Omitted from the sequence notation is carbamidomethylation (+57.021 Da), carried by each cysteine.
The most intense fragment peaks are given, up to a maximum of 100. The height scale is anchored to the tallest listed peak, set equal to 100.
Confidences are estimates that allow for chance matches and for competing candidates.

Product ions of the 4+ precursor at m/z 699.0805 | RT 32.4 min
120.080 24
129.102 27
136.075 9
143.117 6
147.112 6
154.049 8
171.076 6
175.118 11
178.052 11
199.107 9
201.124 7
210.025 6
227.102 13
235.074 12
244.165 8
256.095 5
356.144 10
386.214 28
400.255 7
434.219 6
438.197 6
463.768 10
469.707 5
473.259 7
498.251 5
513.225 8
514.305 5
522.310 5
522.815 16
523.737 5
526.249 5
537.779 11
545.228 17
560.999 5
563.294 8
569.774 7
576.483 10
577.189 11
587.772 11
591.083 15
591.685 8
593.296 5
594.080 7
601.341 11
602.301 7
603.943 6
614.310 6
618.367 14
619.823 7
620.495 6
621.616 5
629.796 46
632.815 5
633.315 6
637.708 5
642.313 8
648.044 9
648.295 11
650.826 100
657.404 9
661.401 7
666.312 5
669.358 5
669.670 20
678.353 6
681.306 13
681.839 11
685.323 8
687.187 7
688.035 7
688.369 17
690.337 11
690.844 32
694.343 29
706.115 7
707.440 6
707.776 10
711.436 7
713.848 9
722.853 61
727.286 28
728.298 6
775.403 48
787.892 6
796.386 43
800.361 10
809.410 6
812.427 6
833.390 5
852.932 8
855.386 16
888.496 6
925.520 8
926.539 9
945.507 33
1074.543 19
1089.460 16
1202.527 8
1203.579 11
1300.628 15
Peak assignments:
175.12: y1 +R
386.21: y3 +PN
514.31: y4 +K
601.34: y5 +S
688.37: y6 +S
775.40: y7 +S
888.50: y8 +I
945.51: y9 +G
473.26: y9^2
1074.54: y10 +E
537.78: y10^2
1203.58: y11 +E
602.30: y11^2
650.83: y12^2 +P
434.22: y12^3
694.34: y13^2 +S
722.85: y14^2 +G
796.39: y15^2 +F
852.93: y16^2 +L
235.07: b2 +SM[+15.9949]
800.36: b8
1089.46: b11 +SSD
545.23: b11^2
1202.53: b12 +L
593.30: y11-18^2
642.31: y12-17^2
713.85: y14-18^2
171.08: b2-64
199.11: PE-28 internal
201.12: IS internal
227.10: PE internal
356.14: PEE internal
438.20: PPGGE internal
526.25: PEEGI internal
120.08: imm(F)
Candidate: SM[+15.9949]KPPGGESSDLFGSPEEGISSSKPNR, firm
PTMs: oxidation on M2
Molecular formula: C116H185N33O45S
Calculated monoisotopic mass: 2792.2923 Da
Matched intensity: 50%
Taxon: Mus musculus
Measured neutral mass: 2792.293 Da

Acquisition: Taxon: Mus musculus. Sample details: material: keratinocytes; genotype: Cre-inducible TurboID-MAP3K1 transgenic. Proteolysis was carried out with trypsin. For these measurements the instrument was Orbitrap Eclipse and fragmentation was done by HCD.